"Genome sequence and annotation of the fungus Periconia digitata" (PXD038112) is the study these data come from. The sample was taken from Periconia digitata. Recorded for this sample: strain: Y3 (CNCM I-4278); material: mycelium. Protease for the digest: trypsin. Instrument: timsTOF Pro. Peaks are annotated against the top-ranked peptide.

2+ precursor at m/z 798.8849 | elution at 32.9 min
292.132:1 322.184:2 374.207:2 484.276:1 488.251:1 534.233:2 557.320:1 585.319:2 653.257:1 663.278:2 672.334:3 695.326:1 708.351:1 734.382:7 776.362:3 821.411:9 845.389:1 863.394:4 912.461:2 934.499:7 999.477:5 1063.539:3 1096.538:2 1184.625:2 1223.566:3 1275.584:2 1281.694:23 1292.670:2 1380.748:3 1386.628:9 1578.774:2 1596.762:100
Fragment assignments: y2 (322.184), y6 (734.382), y7 (821.411), y8 (934.499), y9 (1063.539), y10 (1223.566), y11 (1386.628), b3 (374.207), b4 (534.233), b5 (663.278), b6 (776.362), b7 (863.394), b11 (1275.584), b7-18 (845.389), parent (1596.762)
Candidate peptides:
  PIYC[Carbamidomethyl]ELSPVTDFR: 0.99
PTMs: carbamidomethylation on C4
Share of listed intensity explained: 74%
Bonds covered: 7 of 12
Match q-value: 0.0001
Organism: Periconia digitata
Precursor neutral mass: 1595.755 Da
Stretches of unproven order: P1-I2, P8-D11, F12-R13